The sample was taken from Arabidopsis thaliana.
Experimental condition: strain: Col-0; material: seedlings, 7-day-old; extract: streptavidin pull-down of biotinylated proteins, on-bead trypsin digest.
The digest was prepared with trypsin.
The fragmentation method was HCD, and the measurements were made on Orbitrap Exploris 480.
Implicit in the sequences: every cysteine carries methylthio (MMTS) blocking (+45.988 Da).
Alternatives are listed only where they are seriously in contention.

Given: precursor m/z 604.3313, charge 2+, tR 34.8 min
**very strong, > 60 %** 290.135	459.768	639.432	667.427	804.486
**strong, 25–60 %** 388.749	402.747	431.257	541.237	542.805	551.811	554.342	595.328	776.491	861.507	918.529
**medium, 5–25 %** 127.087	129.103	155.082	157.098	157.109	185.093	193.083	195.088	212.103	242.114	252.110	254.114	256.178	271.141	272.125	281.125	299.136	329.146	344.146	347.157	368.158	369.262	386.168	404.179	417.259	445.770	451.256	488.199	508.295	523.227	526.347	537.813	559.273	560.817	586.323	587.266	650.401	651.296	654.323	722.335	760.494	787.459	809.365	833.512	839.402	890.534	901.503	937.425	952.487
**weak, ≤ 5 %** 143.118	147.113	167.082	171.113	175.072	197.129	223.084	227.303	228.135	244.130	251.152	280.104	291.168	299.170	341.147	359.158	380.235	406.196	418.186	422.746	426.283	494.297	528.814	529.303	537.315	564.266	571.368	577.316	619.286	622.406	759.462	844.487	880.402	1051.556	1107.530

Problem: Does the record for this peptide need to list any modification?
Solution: No.

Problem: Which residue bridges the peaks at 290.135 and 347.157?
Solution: Difference 57.022, in line with glycine (G) (residue mass 57.021).

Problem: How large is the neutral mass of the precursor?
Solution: By the relation M = (m/z − 1.00728) × 2, M is 1206.648 Da.

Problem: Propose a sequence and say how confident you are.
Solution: RVLGQLHGGPSS
Probability correct: 0.99

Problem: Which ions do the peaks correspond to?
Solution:
127.09 → internal GP-CO
143.12 → internal LG-CO
155.08 → internal GP
157.10 → internal PS-CO
167.08 → internal PS-H2O
171.11 → internal LG
175.07 → y2-H2O+
185.09 → internal PS
193.08 → y2+
195.09 → internal HG
212.10 → internal GGP
242.11 → internal GPS
251.15 → internal LH
252.11 → internal HGG
256.18 → b2+
272.13 → y3-H2O+
290.14 → y3+
299.14 → internal GGPS
299.17 → internal LGQ
329.15 → y4-H2O+
347.16 → y4+
369.26 → b3+
386.17 → y5-H2O+
402.75 → b7++
404.18 → y5+
422.75 → b8-NH3++
426.28 → b4+
431.26 → b8++
451.26 → b9-NH3++
459.77 → b9++
508.30 → b10++
523.23 → y6-H2O+
526.35 → a5+
537.32 → b5-NH3+
541.24 → y6+
542.81 → b11-H2O++
551.81 → b11++
554.34 → b5+
595.33 → parent-H2O++
639.43 → a6+
650.40 → b6-NH3+
654.32 → y7+
667.43 → b6+
776.49 → a7+
787.46 → b7-NH3+
804.49 → b7+
833.51 → a8+
839.40 → y9+
844.49 → b8-NH3+
861.51 → b8+
890.53 → a9+
901.50 → b9-NH3+
918.53 → b9+
952.49 → y10+
1051.56 → y11+

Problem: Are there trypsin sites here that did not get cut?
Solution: Total missed: 1 (after R1).